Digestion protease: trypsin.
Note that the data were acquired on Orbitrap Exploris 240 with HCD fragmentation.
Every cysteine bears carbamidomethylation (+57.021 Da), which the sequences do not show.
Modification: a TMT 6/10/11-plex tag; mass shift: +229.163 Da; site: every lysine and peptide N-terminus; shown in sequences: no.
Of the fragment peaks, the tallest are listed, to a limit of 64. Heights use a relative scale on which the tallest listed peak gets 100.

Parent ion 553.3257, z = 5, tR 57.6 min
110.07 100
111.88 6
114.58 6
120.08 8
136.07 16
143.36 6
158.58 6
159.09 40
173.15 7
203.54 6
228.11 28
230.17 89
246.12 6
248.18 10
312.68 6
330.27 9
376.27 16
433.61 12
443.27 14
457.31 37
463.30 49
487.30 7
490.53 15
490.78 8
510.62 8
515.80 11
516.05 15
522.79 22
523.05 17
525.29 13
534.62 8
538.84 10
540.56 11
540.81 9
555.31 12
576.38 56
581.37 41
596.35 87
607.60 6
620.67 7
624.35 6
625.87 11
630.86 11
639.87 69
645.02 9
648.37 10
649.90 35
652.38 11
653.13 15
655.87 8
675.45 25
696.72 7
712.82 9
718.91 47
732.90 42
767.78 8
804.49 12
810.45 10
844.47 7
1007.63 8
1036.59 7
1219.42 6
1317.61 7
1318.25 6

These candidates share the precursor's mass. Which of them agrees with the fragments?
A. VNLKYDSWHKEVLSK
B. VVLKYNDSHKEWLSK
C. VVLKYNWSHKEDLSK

Answer A: VNLKYDSWHKEVLSK. How many b and y ions does each candidate match? 16 for A, 3 for B and 3 for C.

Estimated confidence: 99%
Assigned peaks: imm H (110.07) | imm Y (136.07) | imm W (159.09) | whole tag (230.17) | y(1)+ (376.27) | y(7)+++ (433.61) | b(2)+ (443.27) | b(4)++ (457.31) | y(2)+ (463.30) | internal KE (487.30) | b(9)+++ (534.62) | b(5)++ (538.84) | y(3)+ (576.38) | y(6)++ (581.37) | b(6)++ (596.35) | internal HKE (624.35) | b(7)-H2O++ (630.86) | b(7)++ (639.87) | y(7)++ (649.90) | y(4)+ (675.45) | b(11)+++ (696.72) | b(8)++ (732.90) | y(5)+ (804.49)